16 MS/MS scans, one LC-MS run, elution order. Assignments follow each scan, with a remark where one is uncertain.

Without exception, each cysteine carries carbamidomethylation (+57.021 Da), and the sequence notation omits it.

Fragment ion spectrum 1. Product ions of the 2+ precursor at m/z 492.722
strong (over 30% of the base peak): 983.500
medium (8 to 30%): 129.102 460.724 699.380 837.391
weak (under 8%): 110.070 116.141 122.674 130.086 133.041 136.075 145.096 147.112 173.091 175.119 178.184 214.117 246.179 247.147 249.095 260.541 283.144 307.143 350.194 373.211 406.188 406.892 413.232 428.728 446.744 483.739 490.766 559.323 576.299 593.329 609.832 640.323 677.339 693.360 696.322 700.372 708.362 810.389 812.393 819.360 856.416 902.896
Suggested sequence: M[Oxidation]EDSM[Oxidation]LVK
How sure: fairly confident
Molecular formula: C39H69N9O16S2
Bonds covered: 5 of 7
Neutral mass: 983.429 Da
Marked peaks:
ion	m/z
y1	147.11
y2	246.18
y5	593.33
y6	708.36
y7	837.39
y1-18	129.10
y1-17	130.09
y5-17	576.30
p-64^2	460.72

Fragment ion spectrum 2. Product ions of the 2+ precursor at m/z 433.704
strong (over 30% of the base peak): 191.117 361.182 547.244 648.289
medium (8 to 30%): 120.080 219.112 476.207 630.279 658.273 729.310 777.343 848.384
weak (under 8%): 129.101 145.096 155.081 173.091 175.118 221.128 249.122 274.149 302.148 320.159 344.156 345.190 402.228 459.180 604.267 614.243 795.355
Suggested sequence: no reliable match
Neutral mass: 865.393 Da

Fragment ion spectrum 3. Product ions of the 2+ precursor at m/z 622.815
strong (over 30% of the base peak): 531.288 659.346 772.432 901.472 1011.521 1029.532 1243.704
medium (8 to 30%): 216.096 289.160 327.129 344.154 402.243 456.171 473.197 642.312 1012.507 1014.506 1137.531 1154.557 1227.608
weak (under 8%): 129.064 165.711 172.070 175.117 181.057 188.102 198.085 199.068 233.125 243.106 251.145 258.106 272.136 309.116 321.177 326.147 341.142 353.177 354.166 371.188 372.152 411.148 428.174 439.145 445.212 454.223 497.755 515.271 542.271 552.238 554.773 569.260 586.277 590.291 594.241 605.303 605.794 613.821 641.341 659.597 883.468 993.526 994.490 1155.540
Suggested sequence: DTAGQLQDLQR
How sure: leaning
Neutral mass: 1243.615 Da
Marked peaks:
ion	m/z
y1	175.12
y4	531.29
y5	659.35
y6	772.43
b5	473.20
b6	586.28
y5-18	641.34
y5-17	642.31
y5-18^2	321.18
y7-17	883.47
y9-17	1011.52
b2-18	199.07
b4-18	327.13
b5-17	456.17
b6-17	569.26

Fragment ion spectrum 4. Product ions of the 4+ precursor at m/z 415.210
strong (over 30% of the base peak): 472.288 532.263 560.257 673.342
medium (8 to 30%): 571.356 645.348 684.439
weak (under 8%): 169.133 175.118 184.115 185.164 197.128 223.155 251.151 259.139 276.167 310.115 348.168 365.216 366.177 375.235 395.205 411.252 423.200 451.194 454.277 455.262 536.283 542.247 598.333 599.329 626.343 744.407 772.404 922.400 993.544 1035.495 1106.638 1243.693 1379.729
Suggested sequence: no reliable match
Neutral mass: 1656.811 Da
Seems to contain ions of: HLDGHLVPVTR (3+), giving y1 175.12, b2 251.15, y2 276.17, b3 366.18, y3 375.24, b4 423.20, y4 472.29, b5 560.26, y5 571.36, b6 673.34, y6 684.44, y9 993.54, y10 1106.64

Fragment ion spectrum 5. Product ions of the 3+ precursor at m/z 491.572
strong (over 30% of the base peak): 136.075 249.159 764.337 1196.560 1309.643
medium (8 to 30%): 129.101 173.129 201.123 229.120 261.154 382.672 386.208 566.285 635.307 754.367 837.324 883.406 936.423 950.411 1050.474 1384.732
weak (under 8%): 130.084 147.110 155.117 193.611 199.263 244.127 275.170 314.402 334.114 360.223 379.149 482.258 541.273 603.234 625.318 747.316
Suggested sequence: YIDRESDSFVNK
How sure: fairly confident
Molecular formula: C64H97N17O23
Bonds covered: 6 of 11
Neutral mass: 1471.694 Da
Marked peaks:
ion	m/z
y1	147.11
y2	261.15
y3	360.22
y9^2	541.27
y10	1196.56
y11	1309.64
y1-18	129.10
y1-17	130.08
y2-17	244.13
b6-17	747.32
a2	249.16
internal-ID-28	201.12
internal-ID	229.12
immonium Y	136.08

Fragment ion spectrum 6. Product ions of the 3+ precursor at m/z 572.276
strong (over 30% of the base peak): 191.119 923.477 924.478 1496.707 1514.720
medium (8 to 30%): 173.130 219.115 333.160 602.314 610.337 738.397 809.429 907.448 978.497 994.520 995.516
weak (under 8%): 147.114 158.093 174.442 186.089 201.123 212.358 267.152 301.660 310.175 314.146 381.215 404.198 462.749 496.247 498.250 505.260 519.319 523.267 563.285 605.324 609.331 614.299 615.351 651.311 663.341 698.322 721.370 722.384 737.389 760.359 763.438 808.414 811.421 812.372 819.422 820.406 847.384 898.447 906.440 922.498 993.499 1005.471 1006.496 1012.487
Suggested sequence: no confident match
Neutral mass: 1713.806 Da

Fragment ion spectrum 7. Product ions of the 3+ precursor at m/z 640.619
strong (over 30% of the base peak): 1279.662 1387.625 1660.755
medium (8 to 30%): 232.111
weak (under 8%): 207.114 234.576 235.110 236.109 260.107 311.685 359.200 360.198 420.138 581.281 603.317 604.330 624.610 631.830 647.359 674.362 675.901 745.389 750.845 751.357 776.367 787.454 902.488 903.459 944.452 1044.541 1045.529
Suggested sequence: unidentified
Neutral mass: 1918.835 Da

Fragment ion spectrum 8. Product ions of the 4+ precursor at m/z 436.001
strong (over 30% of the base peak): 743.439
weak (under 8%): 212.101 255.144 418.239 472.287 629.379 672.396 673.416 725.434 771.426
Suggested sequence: unidentified
Neutral mass: 1739.975 Da

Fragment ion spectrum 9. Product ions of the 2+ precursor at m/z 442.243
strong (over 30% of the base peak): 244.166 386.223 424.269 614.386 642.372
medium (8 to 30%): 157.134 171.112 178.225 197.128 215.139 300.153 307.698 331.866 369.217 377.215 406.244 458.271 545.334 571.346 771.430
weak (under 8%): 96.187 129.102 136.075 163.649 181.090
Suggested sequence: unassigned
Neutral mass: 882.471 Da

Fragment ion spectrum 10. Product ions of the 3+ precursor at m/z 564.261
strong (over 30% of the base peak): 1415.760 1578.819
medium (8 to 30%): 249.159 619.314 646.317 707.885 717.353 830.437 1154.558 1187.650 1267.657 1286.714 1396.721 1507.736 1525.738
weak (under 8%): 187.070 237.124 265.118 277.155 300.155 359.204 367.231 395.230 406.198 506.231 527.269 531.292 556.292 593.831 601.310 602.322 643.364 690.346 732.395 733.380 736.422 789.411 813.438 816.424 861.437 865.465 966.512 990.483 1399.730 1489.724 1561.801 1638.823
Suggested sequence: no reliable match
Neutral mass: 1689.761 Da

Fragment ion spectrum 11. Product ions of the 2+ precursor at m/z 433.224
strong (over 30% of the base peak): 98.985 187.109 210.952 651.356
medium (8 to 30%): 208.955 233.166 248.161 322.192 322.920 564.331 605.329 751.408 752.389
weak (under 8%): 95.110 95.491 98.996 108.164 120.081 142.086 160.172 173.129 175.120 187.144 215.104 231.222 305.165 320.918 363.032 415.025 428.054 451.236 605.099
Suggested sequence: DVSLEFR
How sure: tentative
Neutral mass: 864.433 Da
Marked peaks:
ion	m/z
y1	175.12
y2	322.19
y3	451.24
y5	651.36
b2	215.10
y2-17	305.17
a2	187.11
immonium F	120.08

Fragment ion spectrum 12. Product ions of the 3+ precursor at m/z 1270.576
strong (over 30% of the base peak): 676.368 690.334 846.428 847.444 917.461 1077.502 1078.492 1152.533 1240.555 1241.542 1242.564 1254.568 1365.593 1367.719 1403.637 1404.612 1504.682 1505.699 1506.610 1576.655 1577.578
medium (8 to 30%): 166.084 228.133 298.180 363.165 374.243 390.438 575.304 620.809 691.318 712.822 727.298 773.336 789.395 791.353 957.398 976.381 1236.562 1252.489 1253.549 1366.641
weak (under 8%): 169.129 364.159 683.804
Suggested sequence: no peptide assigned
Neutral mass: 3808.706 Da

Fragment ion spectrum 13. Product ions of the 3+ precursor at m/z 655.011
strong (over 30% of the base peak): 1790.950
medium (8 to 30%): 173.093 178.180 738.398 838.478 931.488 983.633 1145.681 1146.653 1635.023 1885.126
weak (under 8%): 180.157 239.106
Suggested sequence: TADSLNSEPLKDFWLVK
How sure: fairly confident
Molecular formula: C90H139N21O28
Bonds covered: 4 of 16
Neutral mass: 1962.011 Da
Marked peaks:
ion	m/z
y9	1145.68
y12^2	738.40
y15	1790.95
y16^2	931.49
b2	173.09

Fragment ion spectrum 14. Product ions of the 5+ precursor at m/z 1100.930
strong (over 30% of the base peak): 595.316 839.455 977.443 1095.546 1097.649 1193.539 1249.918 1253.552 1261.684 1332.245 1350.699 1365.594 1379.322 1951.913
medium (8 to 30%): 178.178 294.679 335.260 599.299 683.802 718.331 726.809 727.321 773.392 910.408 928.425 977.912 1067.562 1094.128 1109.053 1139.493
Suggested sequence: no reliable match
Neutral mass: 5499.614 Da

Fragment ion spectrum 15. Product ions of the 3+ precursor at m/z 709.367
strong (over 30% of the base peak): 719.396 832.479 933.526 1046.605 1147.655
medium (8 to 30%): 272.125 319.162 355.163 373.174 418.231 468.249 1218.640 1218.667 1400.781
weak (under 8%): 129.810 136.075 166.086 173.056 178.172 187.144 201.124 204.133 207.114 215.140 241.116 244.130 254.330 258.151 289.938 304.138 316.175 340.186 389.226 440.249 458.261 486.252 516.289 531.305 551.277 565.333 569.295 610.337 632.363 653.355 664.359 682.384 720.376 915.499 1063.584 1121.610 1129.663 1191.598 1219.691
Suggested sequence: unassigned
Neutral mass: 2125.079 Da
Seems to contain ions of: DGVTLTLSTLVDGK (2+), giving b2 173.06, y2 204.13, b3 272.13, y3 319.16, b4 373.17, y4 418.23, y6 632.36, y7 719.40, y8 832.48, y9 933.53, y10 1046.61, y11 1147.66

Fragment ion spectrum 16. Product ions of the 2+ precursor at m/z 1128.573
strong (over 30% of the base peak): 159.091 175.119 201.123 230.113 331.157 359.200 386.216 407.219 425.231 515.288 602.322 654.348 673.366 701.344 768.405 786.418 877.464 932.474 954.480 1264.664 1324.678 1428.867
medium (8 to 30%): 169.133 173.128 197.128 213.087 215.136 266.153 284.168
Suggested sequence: no peptide assigned
Neutral mass: 2255.131 Da

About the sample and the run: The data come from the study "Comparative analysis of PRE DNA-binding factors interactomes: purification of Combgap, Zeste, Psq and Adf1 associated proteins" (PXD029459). The sample was sourced from Drosophila melanogaster. Sample details: strain: S2 cells; material: nuclear extract; extract: immunoprecipitation eluate. Digestion: trypsin. Mass spectrometer used: Orbitrap Fusion Lumos.